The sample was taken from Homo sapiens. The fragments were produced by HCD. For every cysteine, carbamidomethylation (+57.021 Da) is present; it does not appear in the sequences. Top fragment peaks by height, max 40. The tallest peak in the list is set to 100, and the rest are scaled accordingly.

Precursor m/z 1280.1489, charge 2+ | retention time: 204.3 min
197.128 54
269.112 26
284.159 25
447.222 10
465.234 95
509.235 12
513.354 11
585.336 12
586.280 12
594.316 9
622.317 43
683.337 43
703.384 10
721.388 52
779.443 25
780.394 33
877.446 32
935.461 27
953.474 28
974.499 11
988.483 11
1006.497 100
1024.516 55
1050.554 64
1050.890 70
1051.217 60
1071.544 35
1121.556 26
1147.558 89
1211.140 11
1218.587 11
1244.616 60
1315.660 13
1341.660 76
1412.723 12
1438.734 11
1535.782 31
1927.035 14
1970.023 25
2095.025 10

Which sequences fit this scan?
EELHLVMTAPPPPPPPVYEPVSY (confidence 99%)

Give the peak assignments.
269.112 -> y2 +SY; 465.234 -> y4 +PV; 1147.558 -> y10; 1244.616 -> y11 +P; 1341.660 -> y12 +P; 1438.734 -> y13 +P; 1535.782 -> y14 +P; 509.235 -> b4; 622.317 -> b5 +L; 721.388 -> b6 +V; 953.474 -> b8 +MT; 1024.516 -> b9 +A; 1121.556 -> b10 +P; 1315.660 -> b12 +PP; 1412.723 -> b13 +P; 2095.025 -> b19; 447.222 -> y4-H2O; 703.384 -> b6-H2O; 935.461 -> b8-H2O; 1006.497 -> b9-H2O; 974.499 -> b18-H2O++; 197.128 -> int(PV); 284.159 -> int(PVS); 585.336 -> int(PPPPPV); 683.337 -> int(PPPVYE)

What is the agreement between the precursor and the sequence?
The mass error is +2.6 ppm, as the calculated m/z is 1280.1456.

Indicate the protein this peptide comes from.
Ezrin (EZR, P15311), residues 461 to 483.

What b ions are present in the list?
b4, b5, b6, b8, b9, b10, b12, b13 and b19.

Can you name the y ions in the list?
y2, y4, y10, y11, y12, y13 and y14.